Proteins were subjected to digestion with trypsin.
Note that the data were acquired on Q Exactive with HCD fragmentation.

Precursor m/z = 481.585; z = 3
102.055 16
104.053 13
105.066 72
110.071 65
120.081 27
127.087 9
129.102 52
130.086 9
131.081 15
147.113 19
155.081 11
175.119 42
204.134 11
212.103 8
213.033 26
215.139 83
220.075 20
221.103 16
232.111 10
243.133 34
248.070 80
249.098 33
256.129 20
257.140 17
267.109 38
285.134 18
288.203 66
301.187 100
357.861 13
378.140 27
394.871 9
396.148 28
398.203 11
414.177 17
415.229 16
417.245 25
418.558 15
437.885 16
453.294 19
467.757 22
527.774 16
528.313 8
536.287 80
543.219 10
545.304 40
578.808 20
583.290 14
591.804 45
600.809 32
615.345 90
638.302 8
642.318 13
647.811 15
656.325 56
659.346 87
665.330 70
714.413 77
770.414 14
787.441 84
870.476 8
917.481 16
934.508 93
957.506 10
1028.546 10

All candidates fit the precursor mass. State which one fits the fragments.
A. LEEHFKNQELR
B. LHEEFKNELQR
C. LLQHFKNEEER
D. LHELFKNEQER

Final answer: A, LEEHFKNQELR. Matched b and y ions: 12 for A, 7 for B, 2 for C and 2 for D.

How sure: almost certain, 99%
Marked peaks:
ion	m/z
imm E	102.06
imm H	110.07
imm F	120.08
y(1)+	175.12
a(2)+	215.14
b(2)+	243.13
internal-EH-H2O	249.10
internal-HF-CO	257.14
internal-EH	267.11
internal-HF	285.13
y(2)+	288.20
y(8)+++	357.86
internal-EEH-H2O	378.14
internal-EEH	396.15
internal-EHF	414.18
y(3)+	417.25
y(7)++	467.76
y(8)-NH3++	527.77
y(8)++	536.29
internal-EEHF	543.22
y(4)+	545.30
y(9)-H2O++	591.80
y(9)++	600.81
y(5)-NH3+	642.32
y(10)-H2O++	656.33
y(5)+	659.35
y(10)++	665.33
y(6)-NH3+	770.41
y(6)+	787.44
y(7)-NH3+	917.48
y(7)+	934.51
Probable co-eluting peptide: SC(cam)VSLNPGK [z=2] - y(1)+ 147.11, y(2)+ 204.13, b(2)+ 248.07, y(3)+ 301.19, y(4)+ 415.23, y(5)+ 528.31, y(6)+ 615.35, y(7)+ 714.41